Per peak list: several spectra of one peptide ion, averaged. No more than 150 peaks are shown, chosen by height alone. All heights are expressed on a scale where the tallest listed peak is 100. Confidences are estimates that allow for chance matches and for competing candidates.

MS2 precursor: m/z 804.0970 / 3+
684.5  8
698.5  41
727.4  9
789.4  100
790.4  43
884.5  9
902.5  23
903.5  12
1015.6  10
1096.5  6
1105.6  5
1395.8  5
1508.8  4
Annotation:
mz,ion
789.4,y7
902.5,y8
1015.6,y9
884.5,b7
1096.5,b9
1395.8,b12
698.5,b12++
727.4,a6
790.4,y7 isotope
903.5,y8 isotope
Rank 1: KFERPPEPDLDALLPEGFLAR (prob. 0.90)
Modified residues: none; Molecular formula: C111H172N28O32; Order not fixed by the main ion series: K1-E7, P8-D9, L10-A12, P15-R21

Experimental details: Sample species: Zea mays. Note that fragmentation was by HCD. Fragment tolerance: 0.5 m/z.